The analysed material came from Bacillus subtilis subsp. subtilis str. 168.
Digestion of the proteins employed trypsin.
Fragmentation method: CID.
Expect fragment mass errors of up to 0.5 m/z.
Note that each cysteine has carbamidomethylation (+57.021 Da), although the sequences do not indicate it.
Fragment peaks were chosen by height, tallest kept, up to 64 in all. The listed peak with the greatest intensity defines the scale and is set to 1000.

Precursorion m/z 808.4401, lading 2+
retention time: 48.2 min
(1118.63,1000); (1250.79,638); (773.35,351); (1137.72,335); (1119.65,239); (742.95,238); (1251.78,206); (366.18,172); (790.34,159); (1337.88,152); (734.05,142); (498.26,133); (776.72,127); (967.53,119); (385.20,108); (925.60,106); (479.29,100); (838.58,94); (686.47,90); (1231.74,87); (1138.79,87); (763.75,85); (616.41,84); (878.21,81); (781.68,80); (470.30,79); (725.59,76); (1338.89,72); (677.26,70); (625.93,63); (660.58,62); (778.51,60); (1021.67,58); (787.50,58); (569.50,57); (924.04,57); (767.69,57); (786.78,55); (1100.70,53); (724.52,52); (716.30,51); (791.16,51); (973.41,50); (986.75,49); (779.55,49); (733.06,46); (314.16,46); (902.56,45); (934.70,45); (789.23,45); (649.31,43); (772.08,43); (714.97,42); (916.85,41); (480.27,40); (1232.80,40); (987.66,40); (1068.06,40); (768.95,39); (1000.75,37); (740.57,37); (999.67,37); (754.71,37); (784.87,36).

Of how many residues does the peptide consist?
Residue count: 15.

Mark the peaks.
  366.18 y3 +SM(+15.99)L
  479.29 y4 +L
  649.31 y6 +GL
  778.51 y7 +E
  1021.67 y9 +SR
  1118.63 y10 +P
  1231.74 y11 +L
  616.41 y11^2
  773.35 y14^2 +LAE
  385.20 b4
  498.26 b5 +L
  838.58 b8 +PSR
  967.53 b9 +E
  1137.72 b11 +GL
  1250.79 b12 +L
  1337.88 b13 +S
  742.95 b14^2 +M(+15.99)
  1100.70 y10-H2O
  734.05 b14-H2O^2
  470.30 a5
  1138.79 b11 M+1
  1251.78 b12 M+1
  1338.89 b13 M+1

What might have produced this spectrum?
{"ALAELPSREGLLSM(+15.99)L": "almost certain"}